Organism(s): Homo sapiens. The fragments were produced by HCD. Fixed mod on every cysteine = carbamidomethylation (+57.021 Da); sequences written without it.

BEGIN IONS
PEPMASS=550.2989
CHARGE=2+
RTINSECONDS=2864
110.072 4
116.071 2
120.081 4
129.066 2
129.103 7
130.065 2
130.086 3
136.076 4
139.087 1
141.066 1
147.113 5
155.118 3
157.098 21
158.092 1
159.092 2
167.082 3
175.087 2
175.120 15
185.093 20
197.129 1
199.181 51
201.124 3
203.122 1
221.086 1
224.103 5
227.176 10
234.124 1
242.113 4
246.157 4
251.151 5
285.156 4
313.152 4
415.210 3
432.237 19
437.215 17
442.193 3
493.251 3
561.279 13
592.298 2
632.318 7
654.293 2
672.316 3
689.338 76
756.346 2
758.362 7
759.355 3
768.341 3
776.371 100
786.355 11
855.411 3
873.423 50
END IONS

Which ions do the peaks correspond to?
y1 +R (175.120); y2 +A (246.157); y3 +W (432.237); y4 +E (561.279); y5 +A (632.318); y6 +G (689.338); y7 +S (776.371); y8 +P (873.423); y8^2+ (437.215); b2 +LI (227.176); y1-NH3 (158.092); y3-NH3 (415.210); y6-NH3 (672.316); y7-H2O (758.362); y8-H2O (855.411); a2 (199.181); int GA (129.066); int PS-CO (157.098); int PS-H2O (167.082); int PS (185.093); int PSG-H2O (224.103); int PSG (242.113); int PSGA (313.152); int PSGAE (442.193); imm W (159.092)

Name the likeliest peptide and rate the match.
LIPSGAEWAR - secure

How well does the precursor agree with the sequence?
Error +1.0 ppm vs. calculated m/z 550.2984.

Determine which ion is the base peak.
m/z 776.371 is assigned as y7, that is, the last 7 residues (SGAEWAR), charge 1+.